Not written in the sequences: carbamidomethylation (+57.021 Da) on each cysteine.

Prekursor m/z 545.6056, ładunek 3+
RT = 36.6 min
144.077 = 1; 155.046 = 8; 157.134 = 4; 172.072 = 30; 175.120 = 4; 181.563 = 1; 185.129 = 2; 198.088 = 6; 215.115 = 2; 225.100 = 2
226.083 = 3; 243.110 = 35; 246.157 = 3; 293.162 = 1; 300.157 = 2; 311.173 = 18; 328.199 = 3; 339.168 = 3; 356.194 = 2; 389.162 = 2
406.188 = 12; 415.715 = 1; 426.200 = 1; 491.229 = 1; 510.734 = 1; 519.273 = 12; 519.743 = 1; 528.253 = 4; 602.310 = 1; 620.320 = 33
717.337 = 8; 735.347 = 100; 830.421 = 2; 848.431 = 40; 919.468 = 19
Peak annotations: 175.12 y1
Rank 1: ETMYSVVQK(+42.01)SQHR
How sure: 0.50
Could also be: none of these (confidence 0.50)
Measured neutral mass: 1633.795 Da

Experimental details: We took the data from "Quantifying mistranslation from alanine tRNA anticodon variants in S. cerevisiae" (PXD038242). The sample under study is from Saccharomyces cerevisiae. The sample: material: cells; medium: medium lacking leucine and uracil. The enzyme used for digestion was trypsin. Which instrument and fragmentation? Orbitrap Eclipse and HCD.